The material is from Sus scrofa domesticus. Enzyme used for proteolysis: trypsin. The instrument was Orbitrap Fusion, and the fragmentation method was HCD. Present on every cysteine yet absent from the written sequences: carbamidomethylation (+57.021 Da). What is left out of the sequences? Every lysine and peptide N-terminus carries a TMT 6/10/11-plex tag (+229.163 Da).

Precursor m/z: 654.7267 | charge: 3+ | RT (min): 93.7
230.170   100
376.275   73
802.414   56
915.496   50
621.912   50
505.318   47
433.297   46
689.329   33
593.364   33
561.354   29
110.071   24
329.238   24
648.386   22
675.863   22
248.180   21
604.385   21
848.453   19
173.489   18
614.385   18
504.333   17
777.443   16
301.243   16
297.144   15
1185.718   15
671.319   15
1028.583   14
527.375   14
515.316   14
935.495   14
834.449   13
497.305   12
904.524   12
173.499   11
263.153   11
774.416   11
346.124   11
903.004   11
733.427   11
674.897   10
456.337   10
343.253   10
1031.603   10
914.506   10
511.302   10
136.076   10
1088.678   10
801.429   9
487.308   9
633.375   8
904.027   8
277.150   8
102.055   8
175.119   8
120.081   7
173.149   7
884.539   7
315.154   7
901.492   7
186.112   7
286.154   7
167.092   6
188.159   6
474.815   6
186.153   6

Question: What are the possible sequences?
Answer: VWVYPPEKEK
Probability: 99%
Not ruled out: none found

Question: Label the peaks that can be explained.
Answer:
- 230.170: tag ion
- 376.275: y1+
- 505.318: y2+
- 593.364: y6++
- 329.238: b1+
- 614.385: b3+
- 777.443: b4+
- 301.243: a1+
- 1185.718: y6+
- 515.316: b2+
- 497.305: b2-H2O+
- 674.897: y7++
- 136.076: imm(Y)
- 1088.678: y5+
- 487.308: y2-H2O+
- 102.055: imm(E)

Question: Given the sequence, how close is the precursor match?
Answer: m/z calculated: 654.7271. Resulting error: -0.6 ppm.

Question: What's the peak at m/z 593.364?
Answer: m/z 593.364 is due to y6++, that is, the last 6 residues (PPEKEK), charge 2+.

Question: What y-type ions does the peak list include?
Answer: y1, y2, y5, y6 and y7.

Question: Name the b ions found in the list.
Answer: b1, b2, b3 and b4.